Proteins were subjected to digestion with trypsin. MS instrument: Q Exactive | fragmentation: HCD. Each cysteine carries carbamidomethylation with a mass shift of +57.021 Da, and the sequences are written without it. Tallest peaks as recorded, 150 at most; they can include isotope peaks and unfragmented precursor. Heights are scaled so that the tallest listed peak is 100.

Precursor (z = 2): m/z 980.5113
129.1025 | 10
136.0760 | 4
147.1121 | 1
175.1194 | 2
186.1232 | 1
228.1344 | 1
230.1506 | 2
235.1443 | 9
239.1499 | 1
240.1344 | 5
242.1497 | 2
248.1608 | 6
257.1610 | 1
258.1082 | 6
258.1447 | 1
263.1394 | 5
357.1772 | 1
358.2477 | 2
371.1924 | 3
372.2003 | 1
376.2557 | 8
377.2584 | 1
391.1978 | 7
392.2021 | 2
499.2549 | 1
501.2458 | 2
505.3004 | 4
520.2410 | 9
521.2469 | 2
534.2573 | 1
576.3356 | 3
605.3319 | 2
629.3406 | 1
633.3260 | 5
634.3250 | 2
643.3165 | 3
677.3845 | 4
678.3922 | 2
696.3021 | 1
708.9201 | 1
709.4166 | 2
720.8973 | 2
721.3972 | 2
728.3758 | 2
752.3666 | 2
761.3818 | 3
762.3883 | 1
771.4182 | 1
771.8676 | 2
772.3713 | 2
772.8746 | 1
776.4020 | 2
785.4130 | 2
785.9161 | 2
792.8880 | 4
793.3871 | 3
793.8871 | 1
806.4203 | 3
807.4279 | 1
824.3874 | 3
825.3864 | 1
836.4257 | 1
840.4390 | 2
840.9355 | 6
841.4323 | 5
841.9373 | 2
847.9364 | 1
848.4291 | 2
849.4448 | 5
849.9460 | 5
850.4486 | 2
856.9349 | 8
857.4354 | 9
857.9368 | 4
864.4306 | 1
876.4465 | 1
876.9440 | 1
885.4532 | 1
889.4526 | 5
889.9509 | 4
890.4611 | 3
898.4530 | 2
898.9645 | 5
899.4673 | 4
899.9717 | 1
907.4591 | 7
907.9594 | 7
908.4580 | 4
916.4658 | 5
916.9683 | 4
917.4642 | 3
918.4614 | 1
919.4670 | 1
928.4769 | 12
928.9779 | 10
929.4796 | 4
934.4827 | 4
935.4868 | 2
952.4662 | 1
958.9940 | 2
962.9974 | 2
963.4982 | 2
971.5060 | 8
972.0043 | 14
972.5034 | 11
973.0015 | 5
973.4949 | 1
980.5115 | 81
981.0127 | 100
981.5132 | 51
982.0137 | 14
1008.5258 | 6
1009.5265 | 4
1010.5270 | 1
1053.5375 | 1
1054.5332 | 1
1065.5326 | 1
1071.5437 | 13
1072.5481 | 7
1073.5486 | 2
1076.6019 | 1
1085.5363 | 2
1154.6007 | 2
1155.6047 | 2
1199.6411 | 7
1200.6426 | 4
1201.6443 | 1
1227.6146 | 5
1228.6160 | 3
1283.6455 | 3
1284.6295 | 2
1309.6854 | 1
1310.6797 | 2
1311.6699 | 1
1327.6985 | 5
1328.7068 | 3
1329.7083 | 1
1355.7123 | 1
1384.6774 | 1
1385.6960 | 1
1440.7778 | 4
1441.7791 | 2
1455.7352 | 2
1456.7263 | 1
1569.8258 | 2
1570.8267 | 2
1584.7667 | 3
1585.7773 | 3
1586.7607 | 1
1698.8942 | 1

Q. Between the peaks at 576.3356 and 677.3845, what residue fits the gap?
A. The difference is 101.0489, which corresponds to threonine (T), residue mass 101.0477.

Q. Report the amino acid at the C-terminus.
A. K, that is, lysine.

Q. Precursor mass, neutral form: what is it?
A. 1959.008 Da. Working: subtract the proton mass 1.00728 from the m/z, then multiply by 2.

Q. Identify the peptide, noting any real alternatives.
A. YVQELQKHQETAEKTK, probability 0.99

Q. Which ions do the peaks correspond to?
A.
mz,ion
129.10,y1-H2O
136.08,Y immonium
147.11,y1
228.13,internal VQ
230.15,y2-H2O
235.14,a2
240.13,internal EK-H2O
242.15,internal LQ
248.16,y2
257.16,internal QK
258.11,internal QE
258.14,internal EK
263.14,b2
357.18,internal VQE
358.25,y3-H2O
371.19,internal QEL
376.26,y3
377.26,y3 13C
391.20,b3
392.20,b3 13C
499.25,internal QELQ
505.30,y4
520.24,b4
521.25,b4 13C
576.34,y5
605.33,a5
633.33,b5
634.33,b5 13C
677.38,y6
678.39,y6 13C
720.90,y12^2+
721.40,y12^2+ 13C
761.38,b6
762.39,b6 13C
785.41,y13^2+
785.92,y13^2+ 13C
792.89,b13^2+
793.39,b13^2+ 13C
793.89,b13^2+ 13C2
806.42,y7
807.43,y7 13C
840.44,y14-H2O^2+
840.94,y14-NH3^2+
841.43,y14-NH3^2+ 13C
841.94,y14-NH3^2+ 13C2
847.94,b14-H2O^2+
848.43,b14-NH3^2+
849.44,y14^2+
849.95,y14^2+ 13C
850.45,y14^2+ 13C2
856.93,b14^2+
857.44,b14^2+ 13C
857.94,b14^2+ 13C2
898.45,b15-H2O^2+
907.46,b15^2+
907.96,b15^2+ 13C
908.46,b15^2+ 13C2
916.47,y8-H2O
917.46,y8-H2O 13C
918.46,y8-H2O 13C2
919.47,y8-H2O 13C3
934.48,y8
935.49,y8 13C
971.51,p-H2O^2+
972.00,p-NH3^2+
972.50,p-NH3^2+ 13C
973.00,p-NH3^2+ 13C2
973.49,p-NH3^2+ 13C3
980.51,p^2+
981.01,p^2+ 13C
981.51,p^2+ 13C2
982.01,p^2+ 13C3
1008.53,b8-H2O
1009.53,b8-H2O 13C
1010.53,b8-H2O 13C2
1053.54,y9-H2O
1054.53,y9-H2O 13C
1071.54,y9
1072.55,y9 13C
1073.55,y9 13C2
1154.60,b9
1155.60,b9 13C
1199.64,y10
1200.64,y10 13C
1201.64,y10 13C2
1283.65,b10
1309.69,y11-H2O
1310.68,y11-NH3
1327.70,y11
1328.71,y11 13C
1329.71,y11 13C2
1384.68,b11
1440.78,y12
1441.78,y12 13C
1455.74,b12
1456.73,b12 13C
1569.83,y13
1570.83,y13 13C
1584.77,b13
1585.78,b13 13C